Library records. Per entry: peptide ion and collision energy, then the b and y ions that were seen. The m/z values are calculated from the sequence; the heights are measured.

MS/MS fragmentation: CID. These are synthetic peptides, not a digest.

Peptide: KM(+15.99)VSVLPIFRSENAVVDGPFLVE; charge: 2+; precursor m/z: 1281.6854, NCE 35
561.307:3.0 [b5]
604.334:5.0 [y5]
661.356:32.0 [y6]
674.391:9.0 [b6]
771.443:1.0 [b7]
776.383:5.0 [y7]
794.929:1.0 [b14^2+]
844.464:6.0 [b15^2+]
875.451:10.0 [y8]
884.527:3.0 [b8]
893.998:5.0 [b16^2+]
896.467:1.0 [y16^2+]
944.994:2.0 [y17^2+]
951.511:25.0 [b17^2+]
974.519:3.0 [y9]
980.022:4.0 [b18^2+]
1001.536:6.0 [y18^2+]
1028.548:6.0 [b19^2+]
1031.596:2.0 [b9]
1045.556:3.0 [y10]
1094.586:2.0 [y20^2+]
1102.083:18.0 [b20^2+]
1144.120:2.0 [y21^2+]
1158.625:51.0 [b21^2+]
1159.599:10.0 [y11]
1187.697:7.0 [b10]
1208.159:68.0 [b22^2+]
1217.638:6.0 [y22^2+]
1375.674:1.0 [y13]
1403.771:8.0 [b12]
1517.814:5.0 [b13]
1531.775:6.0 [y14]
1588.852:8.0 [b14]
1678.844:6.0 [y15]
1687.920:25.0 [b15]
1786.988:28.0 [b16]
1791.928:2.0 [y16]
1888.980:36.0 [y17]
1902.015:100.0 [b17]
1959.037:5.0 [b18]

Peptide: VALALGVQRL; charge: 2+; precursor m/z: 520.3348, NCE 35
171.113:4.0 [b2]
284.197:10.0 [b3]
288.203:10.0 [y2]
343.221:2.0 [y6^2+]
355.234:21.0 [b4]
416.262:20.0 [y3]
435.282:20.0 [y8^2+]
454.787:100.0 [b9^2+]
468.318:45.0 [b5]
470.801:1.0 [y9^2+]
515.330:10.0 [y4]
525.340:4.0 [b6]
572.352:83.0 [y5]
624.408:13.0 [b7]
685.436:29.0 [y6]
752.466:7.0 [b8]
756.473:14.0 [y7]
869.557:9.0 [y8]
908.568:2.0 [b9]

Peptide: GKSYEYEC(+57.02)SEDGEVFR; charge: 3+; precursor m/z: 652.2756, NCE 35
186.124:2.0 [b2]
273.156:1.0 [b3]
275.653:1.0 [y4^2+]
322.187:26.0 [y2]
361.677:4.0 [y6^2+]
364.666:1.0 [b6^2+]
421.256:38.0 [y3]
426.198:4.0 [y7^2+]
429.187:6.0 [b7^2+]
436.219:8.0 [b4]
469.714:11.0 [y8^2+]
509.203:14.0 [b8^2+]
549.730:24.0 [y9^2+]
550.298:40.0 [y4]
552.719:14.0 [b9^2+]
565.262:29.0 [b5]
607.320:69.0 [y5]
614.251:26.0 [y10^2+]
617.240:73.0 [b10^2+]
674.754:53.0 [b11^2+]
695.783:33.0 [y11^2+]
703.264:13.0 [b12^2+]
722.347:100.0 [y6]
728.325:31.0 [b6]
760.304:9.0 [y12^2+]
767.786:29.0 [b13^2+]
817.320:21.0 [b14^2+]
841.836:6.0 [y13^2+]
851.389:25.0 [y7]
857.368:32.0 [b7]
885.352:12.0 [y14^2+]
890.854:13.0 [b15^2+]
938.421:26.0 [y8]
1017.398:16.0 [b8]
1098.452:6.0 [y9]
1104.430:8.0 [b9]
1233.473:4.0 [b10]

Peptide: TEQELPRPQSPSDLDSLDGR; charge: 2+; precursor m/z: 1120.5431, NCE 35
347.167:2.0 [y3]
460.251:1.0 [y4]
488.199:3.0 [b4]
547.283:94.0 [y5]
583.794:2.0 [b10^2+]
601.283:3.0 [b5]
645.302:4.0 [y12^2+]
662.310:5.0 [y6]
693.828:1.0 [y13^2+]
733.350:1.0 [b13^2+]
771.879:3.0 [y14^2+]
775.394:93.0 [y7]
789.892:1.0 [b14^2+]
820.405:14.0 [y15^2+]
847.405:2.0 [b15^2+]
854.437:14.0 [b7]
876.947:52.0 [y16^2+]
890.421:5.0 [y8]
941.469:3.0 [y17^2+]
947.463:2.0 [b17^2+]
977.453:4.0 [y9]
1004.977:2.0 [b18^2+]
1005.498:39.0 [y18^2+]
1070.019:2.0 [y19^2+]
1074.506:12.0 [y10]
1079.548:13.0 [b9]
1161.538:8.0 [y11]
1166.580:8.0 [b10]
1350.665:3.0 [b12]
1386.650:23.0 [y13]
1465.692:100.0 [b13]
1542.751:3.0 [y14]
1578.776:5.0 [b14]
1639.803:1.0 [y15]
1693.803:83.0 [b15]
1780.835:1.0 [b16]
1893.919:2.0 [b17]

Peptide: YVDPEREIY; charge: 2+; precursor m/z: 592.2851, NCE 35
182.081:11.0 [y1]
263.139:30.0 [b2]
295.165:3.0 [y2]
378.166:38.0 [b3]
403.706:4.0 [y6^2+]
445.206:7.0 [b7^2+]
461.219:13.0 [y7^2+]
501.748:77.0 [b8^2+]
510.753:2.0 [y8^2+]
580.309:2.0 [y4]
604.261:1.0 [b5]
709.352:2.0 [y5]
760.362:4.0 [b6]
806.404:73.0 [y6]
889.405:14.0 [b7]
921.431:100.0 [y7]
1002.489:60.0 [b8]
1020.500:2.0 [y8]

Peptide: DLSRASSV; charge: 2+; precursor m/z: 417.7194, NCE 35
205.118:21.0 [y2]
229.118:35.0 [b2]
292.150:5.0 [y3]
316.150:4.0 [b3]
359.180:6.0 [b7^2+]
360.206:2.0 [y7^2+]
363.187:4.0 [y4]
472.251:8.0 [b4]
519.289:7.0 [y5]
543.289:9.0 [b5]
606.321:100.0 [y6]
630.321:32.0 [b6]
717.353:27.0 [b7]

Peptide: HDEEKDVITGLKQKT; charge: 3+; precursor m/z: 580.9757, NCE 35
248.160:7.1 [y2]
253.093:25.0 [b2]
320.140:3.6 [b5^2+]
337.713:3.6 [y6^2+]
376.219:10.7 [y3]
377.654:28.6 [b6^2+]
382.136:10.7 [b3]
388.237:17.9 [y7^2+]
427.188:75.0 [b7^2+]
444.779:17.9 [y8^2+]
483.730:78.6 [b8^2+]
494.314:35.7 [y9^2+]
504.314:39.3 [y4]
511.178:39.3 [b4]
534.254:21.4 [b9^2+]
551.827:17.9 [y10^2+]
615.874:7.1 [y11^2+]
617.398:14.3 [y5]
619.307:21.4 [b11^2+]
639.273:35.7 [b5]
674.420:57.1 [y6]
680.396:10.7 [y12^2+]
683.354:32.1 [b12^2+]
744.917:57.1 [y13^2+]
747.383:92.9 [b13^2+]
754.300:28.6 [b6]
775.467:100.0 [y7]
802.430:78.6 [y14^2+]
811.431:89.3 [b14^2+]
853.369:25.0 [b7]
888.551:21.4 [y8]
966.453:14.3 [b8]
987.620:7.1 [y9]

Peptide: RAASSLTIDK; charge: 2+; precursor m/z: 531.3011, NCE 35
262.140:43.0 [y2]
299.183:1.0 [b3]
344.193:6.0 [b7^2+]
375.224:17.0 [y3]
386.215:3.0 [b4]
458.248:2.0 [b9^2+]
473.247:8.0 [b5]
476.271:13.0 [y4]
586.331:34.0 [b6]
589.356:2.0 [y5]
676.388:2.0 [y6]
687.378:56.0 [b7]
763.420:1.0 [y7]
800.462:87.0 [b8]
834.457:3.0 [y8]
905.494:8.0 [y9]
915.489:100.0 [b9]

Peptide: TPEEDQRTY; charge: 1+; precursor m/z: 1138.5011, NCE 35
439.230:2.0 [y3]
567.289:100.0 [y4]
572.220:1.0 [b5]
682.315:10.0 [y5]
811.358:19.0 [y6]
856.380:8.0 [b7]
940.401:18.0 [y7]
957.427:6.0 [b8]
1037.453:4.0 [y8]

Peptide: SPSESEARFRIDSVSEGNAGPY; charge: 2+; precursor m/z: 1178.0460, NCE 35
336.155:1.0 [y3]
407.193:1.0 [y4]
488.199:2.0 [b5]
521.235:2.0 [y5]
578.257:7.0 [y6]
617.241:2.0 [b6]
630.820:3.0 [b11^2+]
682.826:3.0 [y13^2+]
688.278:40.0 [b7]
707.299:3.0 [y7]
731.850:1.0 [b13^2+]
781.384:1.0 [b14^2+]
794.332:12.0 [y8]
824.900:6.0 [b15^2+]
834.410:2.0 [y15^2+]
844.380:5.0 [b8]
869.929:40.0 [y16^2+]
889.421:55.0 [b16^2+]
893.400:1.0 [y9]
917.932:6.0 [b17^2+]
934.450:2.0 [y17^2+]
974.953:24.0 [b18^2+]
977.966:38.0 [y18^2+]
980.432:31.0 [y10]
991.448:3.0 [b9]
1010.472:9.0 [b19^2+]
1038.983:10.0 [b20^2+]
1042.488:11.0 [y19^2+]
1086.004:46.0 [y20^2+]
1087.509:18.0 [b21^2+]
1095.459:4.0 [y11]
1134.530:10.0 [y21^2+]
1147.549:23.0 [b10]
1260.633:3.0 [b11]
1364.644:5.0 [y13]
1375.660:100.0 [b12]
1511.713:10.0 [y14]
1561.760:2.0 [b14]
1738.851:2.0 [y16]
1777.835:2.0 [b16]

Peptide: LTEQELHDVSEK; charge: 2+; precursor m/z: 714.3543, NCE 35
215.139:4.0 [b2]
276.155:8.0 [y2]
344.182:3.0 [b3]
363.187:62.0 [y3]
414.217:3.0 [y7^2+]
426.217:1.0 [b7^2+]
462.256:88.0 [y4]
472.240:9.0 [b4]
478.738:2.0 [y8^2+]
483.730:1.0 [b8^2+]
542.767:23.0 [y9^2+]
576.780:3.0 [b10^2+]
577.283:95.0 [y5]
601.283:26.0 [b5]
607.288:84.0 [y10^2+]
641.302:7.0 [b11^2+]
657.812:62.0 [y11^2+]
827.426:100.0 [y7]
851.426:50.0 [b7]
956.468:77.0 [y8]
966.453:79.0 [b8]
1065.521:72.0 [b9]
1084.527:33.0 [y9]
1152.553:17.0 [b10]
1213.570:35.0 [y10]
1281.596:34.0 [b11]
1314.617:3.0 [y11]

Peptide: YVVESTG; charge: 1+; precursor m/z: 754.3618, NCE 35
263.139:13.7 [b2]
264.119:4.1 [y3]
362.207:15.1 [b3]
393.162:21.9 [y4]
491.250:100.0 [b4]
492.230:41.1 [y5]
578.282:65.8 [b5]
591.298:1.4 [y6]
679.330:75.3 [b6]

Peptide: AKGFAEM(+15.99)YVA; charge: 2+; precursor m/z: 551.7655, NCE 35
189.123:2.0 [y2]
200.139:5.0 [b2]
352.187:2.0 [y3]
404.229:5.0 [b4]
457.707:11.0 [b8^2+]
475.266:12.0 [b5]
499.222:5.0 [y4]
507.242:100.0 [b9^2+]
604.309:7.0 [b6]
628.265:3.0 [y5]
699.302:2.0 [y6]
751.344:6.0 [b7]
903.392:3.0 [y8]
914.408:16.0 [b8]
1013.476:4.0 [b9]

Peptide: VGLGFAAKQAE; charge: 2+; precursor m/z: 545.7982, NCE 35
157.097:1.3 [b2]
219.098:21.1 [y2]
270.181:9.2 [b3]
273.648:2.6 [y5^2+]
309.166:2.6 [y6^2+]
327.203:11.8 [b4]
347.156:17.1 [y3]
372.724:7.9 [b8^2+]
382.701:7.9 [y7^2+]
411.211:3.9 [y8^2+]
436.753:29.0 [b9^2+]
467.753:56.6 [y9^2+]
472.272:65.8 [b10^2+]
474.271:100.0 [b5]
475.251:80.3 [y4]
496.264:21.1 [y10^2+]
616.345:34.2 [b7]
617.325:96.0 [y6]
744.440:26.3 [b8]
764.394:43.4 [y7]
821.415:61.9 [y8]
872.499:60.5 [b9]
934.499:9.2 [y9]
943.536:57.9 [b10]
991.521:6.6 [y10]